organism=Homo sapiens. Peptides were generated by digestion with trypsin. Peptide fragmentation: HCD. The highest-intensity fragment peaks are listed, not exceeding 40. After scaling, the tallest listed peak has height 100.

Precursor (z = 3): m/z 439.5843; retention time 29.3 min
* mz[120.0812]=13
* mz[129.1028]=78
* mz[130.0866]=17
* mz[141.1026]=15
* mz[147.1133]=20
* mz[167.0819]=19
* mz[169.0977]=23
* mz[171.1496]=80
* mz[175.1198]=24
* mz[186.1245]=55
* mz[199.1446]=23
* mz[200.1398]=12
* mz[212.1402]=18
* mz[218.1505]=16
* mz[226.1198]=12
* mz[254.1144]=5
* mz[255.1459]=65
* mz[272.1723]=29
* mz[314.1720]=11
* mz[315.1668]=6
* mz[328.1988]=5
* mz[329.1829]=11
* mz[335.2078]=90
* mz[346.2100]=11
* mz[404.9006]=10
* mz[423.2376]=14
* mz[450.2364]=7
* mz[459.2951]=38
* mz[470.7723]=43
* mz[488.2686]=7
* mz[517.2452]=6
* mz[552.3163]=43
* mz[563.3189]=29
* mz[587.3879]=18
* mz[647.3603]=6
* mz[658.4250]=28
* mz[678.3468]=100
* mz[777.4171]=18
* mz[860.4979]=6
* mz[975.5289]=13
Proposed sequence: NVKDAMAKIQAK
Reliability: 99%
Other contenders: none found
Modifications: none | Molecular formula: C56H101N17O17S | Calculated mass: 1315.7282 Da | Mass error: +2.2 ppm | Bonds covered: 9 of 11 | Observed mass: 1315.731 Da
Peak labels: 129.1028: y1-H2O; 130.0866: y1-NH3; 147.1133: y1; 186.1245: a2; 200.1398: y2-H2O; 218.1505: y2; 315.1668: internal-KDA; 328.1988: y3-H2O; 329.1829: y3-NH3; 346.2100: y3; 459.2951: y4; 488.2686: y9^2; 552.3163: y10^2; 587.3879: y5; 658.4250: y6; 860.4979: y8; 975.5289: y9